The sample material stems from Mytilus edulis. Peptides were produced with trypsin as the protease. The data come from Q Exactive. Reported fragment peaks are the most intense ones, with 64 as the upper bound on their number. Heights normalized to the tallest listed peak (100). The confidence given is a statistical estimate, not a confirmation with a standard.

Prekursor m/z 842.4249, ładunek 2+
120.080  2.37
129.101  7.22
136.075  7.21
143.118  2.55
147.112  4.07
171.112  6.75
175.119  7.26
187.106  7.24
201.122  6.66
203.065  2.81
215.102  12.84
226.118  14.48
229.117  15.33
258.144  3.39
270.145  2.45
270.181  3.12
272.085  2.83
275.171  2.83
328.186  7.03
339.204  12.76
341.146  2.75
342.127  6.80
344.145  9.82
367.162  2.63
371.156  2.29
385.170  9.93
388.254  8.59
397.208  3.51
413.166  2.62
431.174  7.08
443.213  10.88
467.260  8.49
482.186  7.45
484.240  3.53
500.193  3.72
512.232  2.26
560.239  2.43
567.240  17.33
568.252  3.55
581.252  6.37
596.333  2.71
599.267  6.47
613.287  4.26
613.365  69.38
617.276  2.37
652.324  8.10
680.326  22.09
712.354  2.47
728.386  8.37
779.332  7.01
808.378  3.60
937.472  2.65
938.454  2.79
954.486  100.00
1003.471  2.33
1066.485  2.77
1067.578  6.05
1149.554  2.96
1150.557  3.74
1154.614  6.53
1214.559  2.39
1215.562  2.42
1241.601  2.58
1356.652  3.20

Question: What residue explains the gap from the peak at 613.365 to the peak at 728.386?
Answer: The interval measures 115.021 and matches aspartate (D), residue mass 115.027.

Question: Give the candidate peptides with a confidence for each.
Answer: VDLDSSIPEDPQIQK, high

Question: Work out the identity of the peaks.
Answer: y1-H2O at 129.10; y1 at 147.11; a2 at 187.11; int(SI) at 201.12; int(DS) at 203.07; b2 at 215.10; int(PQ) at 226.12; int(DL) at 229.12; y2-NH3 at 258.14; y2 at 275.17; b3 at 328.19; int(PQI) at 339.20; int(DPQ) at 341.15; int(PED) at 342.13; int(DLD) at 344.15; y3 at 388.25; int(DLDS) at 431.17; b4 at 443.21; int(PQIQ) at 467.26; b5-H2O at 512.23; int(PEDPQ) at 567.24; y5-NH3 at 596.33; b6-H2O at 599.27; y5 at 613.37; b6 at 617.28; int(PEDPQI) at 680.33; b7-H2O at 712.35; y6 at 728.39; y8 at 954.49; y9 at 1067.58; y12 at 1356.65

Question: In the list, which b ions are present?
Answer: b2, b3, b4 and b6.

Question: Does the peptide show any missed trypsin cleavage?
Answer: Count: 0.